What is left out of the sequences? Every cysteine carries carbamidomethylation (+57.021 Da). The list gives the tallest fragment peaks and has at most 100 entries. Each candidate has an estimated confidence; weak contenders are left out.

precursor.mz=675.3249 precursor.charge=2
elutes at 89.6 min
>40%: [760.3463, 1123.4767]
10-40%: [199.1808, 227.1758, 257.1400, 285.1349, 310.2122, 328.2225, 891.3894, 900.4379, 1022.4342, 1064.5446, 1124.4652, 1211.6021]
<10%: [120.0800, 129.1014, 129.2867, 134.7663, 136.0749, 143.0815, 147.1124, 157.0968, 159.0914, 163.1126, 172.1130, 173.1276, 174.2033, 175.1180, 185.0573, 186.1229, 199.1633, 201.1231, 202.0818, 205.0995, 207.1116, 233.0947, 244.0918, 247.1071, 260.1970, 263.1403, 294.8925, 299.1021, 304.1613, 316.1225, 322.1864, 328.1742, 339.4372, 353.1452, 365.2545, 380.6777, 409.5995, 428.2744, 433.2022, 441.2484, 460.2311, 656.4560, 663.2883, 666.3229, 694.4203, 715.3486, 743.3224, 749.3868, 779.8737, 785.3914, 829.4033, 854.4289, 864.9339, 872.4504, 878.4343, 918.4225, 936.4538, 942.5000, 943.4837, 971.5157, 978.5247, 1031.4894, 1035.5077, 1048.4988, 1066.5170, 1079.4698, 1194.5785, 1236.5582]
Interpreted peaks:
175.1180: y1+
304.1613: y2+
433.2022: y3+
663.2883: y5+
760.3463: y6+
380.6777: y6++
891.3894: y7+
1022.4342: y8+
1123.4767: y9+
1236.5582: y10+
227.1758: b2+
328.2225: b3+
743.3224: y6-NH3+
310.2122: b3-H2O+
441.2484: b4-H2O+
199.1808: a2+
666.3229: precursor-H2O++
205.0995: int. TM-CO
233.0947: int. TM
Candidates:
#1 LLTMMPTEEER: firm, 99%
Mods: none | Cleavages seen: 9 of 10 | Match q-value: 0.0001 | Measured neutral mass: 1348.635 Da

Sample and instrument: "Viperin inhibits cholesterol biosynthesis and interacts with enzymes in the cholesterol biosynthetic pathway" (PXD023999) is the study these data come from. The sample is from Homo sapiens. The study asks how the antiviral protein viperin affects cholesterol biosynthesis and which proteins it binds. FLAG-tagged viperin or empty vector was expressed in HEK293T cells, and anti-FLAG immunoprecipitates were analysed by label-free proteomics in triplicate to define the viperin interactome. The sample: strain: HEK293T; material: cells; genotype: 3x-FLAG-viperin overexpression; treatment: anti-FLAG pull-down; extract: anti-FLAG immunoprecipitation. Peptides were produced with trypsin as the protease. Measured on Orbitrap Fusion (HCD).